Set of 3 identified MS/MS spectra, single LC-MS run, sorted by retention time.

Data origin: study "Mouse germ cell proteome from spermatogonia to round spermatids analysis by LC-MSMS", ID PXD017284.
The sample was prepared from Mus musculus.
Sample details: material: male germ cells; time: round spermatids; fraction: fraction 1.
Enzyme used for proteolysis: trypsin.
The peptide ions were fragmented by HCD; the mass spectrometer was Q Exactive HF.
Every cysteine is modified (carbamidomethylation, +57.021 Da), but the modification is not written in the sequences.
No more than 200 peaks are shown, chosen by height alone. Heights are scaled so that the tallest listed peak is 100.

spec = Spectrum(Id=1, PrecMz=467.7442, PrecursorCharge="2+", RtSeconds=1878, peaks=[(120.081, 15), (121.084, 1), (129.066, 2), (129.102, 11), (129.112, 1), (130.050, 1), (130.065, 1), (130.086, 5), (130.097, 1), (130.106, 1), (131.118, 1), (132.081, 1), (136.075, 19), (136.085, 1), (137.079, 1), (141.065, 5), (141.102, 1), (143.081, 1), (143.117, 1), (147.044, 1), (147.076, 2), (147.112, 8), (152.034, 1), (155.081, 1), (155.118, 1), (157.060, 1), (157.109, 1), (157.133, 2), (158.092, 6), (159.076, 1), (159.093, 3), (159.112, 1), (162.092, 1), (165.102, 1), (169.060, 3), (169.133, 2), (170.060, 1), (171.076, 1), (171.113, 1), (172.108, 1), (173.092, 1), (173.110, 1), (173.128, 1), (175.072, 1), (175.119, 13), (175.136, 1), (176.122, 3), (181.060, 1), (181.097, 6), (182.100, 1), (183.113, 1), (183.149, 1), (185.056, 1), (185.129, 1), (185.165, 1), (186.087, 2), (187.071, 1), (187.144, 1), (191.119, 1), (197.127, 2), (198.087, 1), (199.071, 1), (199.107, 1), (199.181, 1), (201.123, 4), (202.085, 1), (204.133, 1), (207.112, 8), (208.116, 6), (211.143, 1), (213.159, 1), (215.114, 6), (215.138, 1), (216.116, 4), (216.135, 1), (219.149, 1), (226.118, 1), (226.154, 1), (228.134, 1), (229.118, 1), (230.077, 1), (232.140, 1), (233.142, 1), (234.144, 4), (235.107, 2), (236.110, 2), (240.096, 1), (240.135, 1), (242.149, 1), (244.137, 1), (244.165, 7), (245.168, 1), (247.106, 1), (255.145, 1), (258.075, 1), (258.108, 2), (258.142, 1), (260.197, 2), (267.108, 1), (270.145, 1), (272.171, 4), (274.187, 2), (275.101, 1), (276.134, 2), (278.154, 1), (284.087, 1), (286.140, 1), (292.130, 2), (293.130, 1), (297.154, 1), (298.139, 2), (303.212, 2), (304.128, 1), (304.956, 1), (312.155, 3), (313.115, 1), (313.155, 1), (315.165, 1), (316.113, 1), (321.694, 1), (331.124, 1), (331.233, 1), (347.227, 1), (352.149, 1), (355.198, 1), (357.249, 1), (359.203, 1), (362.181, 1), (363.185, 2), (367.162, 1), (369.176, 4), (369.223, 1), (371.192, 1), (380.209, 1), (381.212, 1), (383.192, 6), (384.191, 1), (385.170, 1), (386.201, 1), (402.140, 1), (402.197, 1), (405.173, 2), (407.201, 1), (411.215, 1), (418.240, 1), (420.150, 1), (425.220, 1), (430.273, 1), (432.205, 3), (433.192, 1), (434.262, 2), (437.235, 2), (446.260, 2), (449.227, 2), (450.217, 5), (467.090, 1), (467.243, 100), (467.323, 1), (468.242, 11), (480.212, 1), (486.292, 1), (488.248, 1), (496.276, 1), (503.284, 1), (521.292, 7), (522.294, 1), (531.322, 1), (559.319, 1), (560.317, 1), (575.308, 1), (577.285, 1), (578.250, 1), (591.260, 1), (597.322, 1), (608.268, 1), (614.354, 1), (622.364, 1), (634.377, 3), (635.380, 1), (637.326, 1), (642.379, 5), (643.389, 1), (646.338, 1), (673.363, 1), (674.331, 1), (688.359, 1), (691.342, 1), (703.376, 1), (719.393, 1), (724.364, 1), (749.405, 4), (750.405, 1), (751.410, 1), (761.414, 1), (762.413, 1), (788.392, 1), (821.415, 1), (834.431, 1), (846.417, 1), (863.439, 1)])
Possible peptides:
#1 ANN[Deamidated]LSSLSK (99%)
Mods: deamidation on N3 | Share of listed intensity explained: 14% | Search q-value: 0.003 | Protein: Vesicle-trafficking protein SEC22b (Sec22b, O08547) | Protein's organism: Mus musculus | Order taken from the database: none
Identified fragments:
y1-H2O: 129.102
y1: 147.112
y5: 521.292
a2: 158.092
y1-NH3: 130.086
y2: 234.144
y7: 749.405
y6: 634.377
b2-NH3: 169.060
b2: 186.087
y4: 434.262
y7 isotope: 750.405
y3: 347.227
y5 isotope: 522.294
b3-NH3: 284.087
y8: 863.439
y2-H2O: 216.135
y5-H2O: 503.284
y6 isotope: 635.380
y8-NH3: 846.417
y7 2nd isotope: 751.410

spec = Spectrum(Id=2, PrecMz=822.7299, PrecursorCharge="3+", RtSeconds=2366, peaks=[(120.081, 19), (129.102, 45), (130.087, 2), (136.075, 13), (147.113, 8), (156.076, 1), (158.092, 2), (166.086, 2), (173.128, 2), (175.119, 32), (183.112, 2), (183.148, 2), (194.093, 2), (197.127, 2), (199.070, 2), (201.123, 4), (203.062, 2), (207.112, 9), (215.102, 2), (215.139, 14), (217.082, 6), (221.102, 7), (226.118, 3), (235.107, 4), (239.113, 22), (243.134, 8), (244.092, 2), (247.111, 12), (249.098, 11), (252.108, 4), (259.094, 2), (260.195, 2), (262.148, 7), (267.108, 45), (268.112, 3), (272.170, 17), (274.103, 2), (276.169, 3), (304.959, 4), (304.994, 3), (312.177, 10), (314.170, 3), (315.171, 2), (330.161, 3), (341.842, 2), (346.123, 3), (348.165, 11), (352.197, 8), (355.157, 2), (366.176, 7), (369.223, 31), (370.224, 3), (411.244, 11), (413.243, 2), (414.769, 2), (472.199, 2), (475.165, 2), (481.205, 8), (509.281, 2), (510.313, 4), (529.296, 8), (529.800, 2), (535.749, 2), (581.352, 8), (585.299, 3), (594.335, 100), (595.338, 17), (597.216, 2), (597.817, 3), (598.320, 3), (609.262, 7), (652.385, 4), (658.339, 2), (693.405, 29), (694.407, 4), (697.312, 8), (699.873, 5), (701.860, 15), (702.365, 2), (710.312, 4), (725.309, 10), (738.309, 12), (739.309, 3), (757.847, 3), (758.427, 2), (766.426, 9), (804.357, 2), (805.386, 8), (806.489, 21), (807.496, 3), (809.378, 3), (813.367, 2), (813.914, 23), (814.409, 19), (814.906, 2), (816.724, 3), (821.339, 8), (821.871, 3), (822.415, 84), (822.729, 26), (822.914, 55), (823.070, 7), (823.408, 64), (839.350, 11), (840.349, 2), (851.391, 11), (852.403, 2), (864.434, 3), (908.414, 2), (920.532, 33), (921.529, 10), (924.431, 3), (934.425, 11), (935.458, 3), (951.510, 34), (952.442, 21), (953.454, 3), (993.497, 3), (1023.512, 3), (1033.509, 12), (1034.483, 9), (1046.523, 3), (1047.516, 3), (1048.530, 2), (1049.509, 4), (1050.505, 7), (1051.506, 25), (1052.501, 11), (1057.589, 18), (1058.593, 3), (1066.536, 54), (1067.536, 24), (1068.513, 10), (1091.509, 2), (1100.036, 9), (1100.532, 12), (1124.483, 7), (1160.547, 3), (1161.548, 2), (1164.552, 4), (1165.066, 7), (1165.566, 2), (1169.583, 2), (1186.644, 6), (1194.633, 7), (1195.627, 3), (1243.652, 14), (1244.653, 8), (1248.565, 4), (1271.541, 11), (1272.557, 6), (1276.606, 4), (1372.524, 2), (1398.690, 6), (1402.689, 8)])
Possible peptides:
#1 HEVDQELTDGFKN[Deamidated]GQNAAVVHR at M+1 (90%)
Mods: deamidation on N13 | Share of listed intensity explained: 32% | Protein: Torsin-1A-interacting protein 1 (Tor1aip1, Q921T2) | Protein's organism: Mus musculus | Order taken from the database: G14-Q15
Identified fragments:
y10: 1066.536
b2: 267.108
y9: 951.510
y1: 175.119
y10 isotope: 1067.536
a2: 239.113
b8: 952.442
F immonium: 120.081
b6: 738.309
y20++ isotope: 1100.532
y3: 411.244
b11: 1271.541
b8-H2O: 934.425
b7: 851.391
b3-H2O: 348.165
b2-H2O: 249.098
y2: 312.177
b20-H2O++: 1068.513
y7: 766.426
y20++: 1100.036
y5: 581.352
b4: 481.205
b3: 366.176
y19++: 1050.505
y11: 1194.633
b10: 1124.483
b5: 609.262
y13++: 699.873
y10-NH3: 1049.509
y21++: 1164.552
y6: 652.385
a6: 710.312
y4: 510.313
y16++: 864.434
precursor-NH3+++: 816.724
b8 isotope: 953.454
b13++: 757.847
y11++ isotope: 598.320
b6 isotope: 739.309
y11++: 597.817
b2 isotope: 268.112
y11 isotope: 1195.627
TDG internal: 274.103
EVDQ internal: 472.199
y1-NH3: 158.092
y20-NH3++: 1091.509

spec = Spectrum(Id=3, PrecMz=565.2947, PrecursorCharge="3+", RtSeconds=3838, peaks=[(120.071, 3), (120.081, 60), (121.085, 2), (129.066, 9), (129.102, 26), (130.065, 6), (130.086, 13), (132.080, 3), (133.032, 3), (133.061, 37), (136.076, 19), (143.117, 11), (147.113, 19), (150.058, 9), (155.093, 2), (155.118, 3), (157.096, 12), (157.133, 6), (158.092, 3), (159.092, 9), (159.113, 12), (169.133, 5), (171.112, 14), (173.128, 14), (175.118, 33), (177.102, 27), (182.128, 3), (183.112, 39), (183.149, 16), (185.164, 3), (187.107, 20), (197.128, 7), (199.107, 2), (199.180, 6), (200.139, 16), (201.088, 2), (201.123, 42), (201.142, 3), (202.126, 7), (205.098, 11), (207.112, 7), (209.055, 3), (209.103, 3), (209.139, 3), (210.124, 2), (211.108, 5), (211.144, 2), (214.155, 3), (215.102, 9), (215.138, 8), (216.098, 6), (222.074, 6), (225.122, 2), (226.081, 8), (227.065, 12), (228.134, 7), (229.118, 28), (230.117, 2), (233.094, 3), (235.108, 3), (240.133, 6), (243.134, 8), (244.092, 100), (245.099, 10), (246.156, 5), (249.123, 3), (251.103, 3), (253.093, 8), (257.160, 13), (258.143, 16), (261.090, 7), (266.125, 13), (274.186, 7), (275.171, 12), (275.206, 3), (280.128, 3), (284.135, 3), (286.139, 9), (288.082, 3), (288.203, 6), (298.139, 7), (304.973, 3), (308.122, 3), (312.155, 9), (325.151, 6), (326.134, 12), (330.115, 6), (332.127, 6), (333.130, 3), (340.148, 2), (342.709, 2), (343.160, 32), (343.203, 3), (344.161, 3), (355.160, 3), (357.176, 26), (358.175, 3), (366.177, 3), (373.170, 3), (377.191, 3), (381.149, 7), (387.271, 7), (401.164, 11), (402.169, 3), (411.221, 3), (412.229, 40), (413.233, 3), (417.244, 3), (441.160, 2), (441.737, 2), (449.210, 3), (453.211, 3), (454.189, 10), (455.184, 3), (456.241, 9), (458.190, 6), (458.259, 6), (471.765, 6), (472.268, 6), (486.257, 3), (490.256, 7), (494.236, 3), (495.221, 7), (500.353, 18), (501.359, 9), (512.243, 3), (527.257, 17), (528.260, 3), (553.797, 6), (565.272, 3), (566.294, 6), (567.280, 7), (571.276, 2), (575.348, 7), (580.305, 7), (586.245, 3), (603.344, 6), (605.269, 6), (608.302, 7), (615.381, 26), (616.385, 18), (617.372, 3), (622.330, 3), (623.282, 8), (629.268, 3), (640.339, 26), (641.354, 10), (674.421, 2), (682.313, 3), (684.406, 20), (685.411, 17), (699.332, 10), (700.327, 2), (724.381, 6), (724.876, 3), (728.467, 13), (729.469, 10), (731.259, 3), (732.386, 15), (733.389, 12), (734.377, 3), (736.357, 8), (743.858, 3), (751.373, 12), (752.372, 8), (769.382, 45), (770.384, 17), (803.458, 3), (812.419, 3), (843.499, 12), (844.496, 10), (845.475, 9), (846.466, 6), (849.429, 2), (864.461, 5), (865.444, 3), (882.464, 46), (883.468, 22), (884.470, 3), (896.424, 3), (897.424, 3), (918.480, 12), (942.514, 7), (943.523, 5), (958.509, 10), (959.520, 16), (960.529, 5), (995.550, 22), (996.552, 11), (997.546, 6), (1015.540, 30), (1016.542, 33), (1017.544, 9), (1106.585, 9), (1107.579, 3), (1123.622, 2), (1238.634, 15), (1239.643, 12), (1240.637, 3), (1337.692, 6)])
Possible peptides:
#1 IDQVN[Deamidated]QLLELDHQK (98%)
Mods: deamidation on N5 | Share of listed intensity explained: 33% | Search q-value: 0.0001 | Protein: COP9 signalosome complex subunit 2 (Cops2, P61202) | Protein's organism: Mus musculus | Order taken from the database: I1-D2
Identified fragments:
y7: 882.464
y6: 769.382
a2: 201.123
y3: 412.229
DQV internal: 343.160
b2: 229.118
y1-H2O: 129.102
b3: 357.176
y5: 640.339
y8: 995.550
y7 isotope: 883.468
y1: 147.113
y4: 527.257
y6 isotope: 770.384
y2-NH3: 258.143
y10: 1238.634
y1-NH3: 130.086
y2-H2O: 257.160
y6-H2O: 751.373
y2: 275.171
y10 isotope: 1239.643
y8 isotope: 996.552
b6: 699.332
b4: 456.241
y9-NH3: 1106.585
y6-H2O isotope: 752.372
ELDH internal: 495.221
DHQ internal: 381.149
a2 isotope: 202.126
y9-NH3++: 553.797
DQVN[Deamidated] internal: 458.190
y8 2nd isotope: 997.546
y11: 1337.692
y12-H2O++: 724.381
y7-H2O: 864.461
b2-H2O: 211.108
y3 isotope: 413.233
LDHQ internal: 494.236
b7: 812.419
y7-NH3: 865.444
LDH internal: 366.177
DQV internal isotope: 344.161
y4 isotope: 528.260
y7 2nd isotope: 884.470
y10 2nd isotope: 1240.637
y5-H2O: 622.330
y9-NH3 isotope: 1107.579
b5: 571.276
b3-NH3: 340.148
y7++: 441.737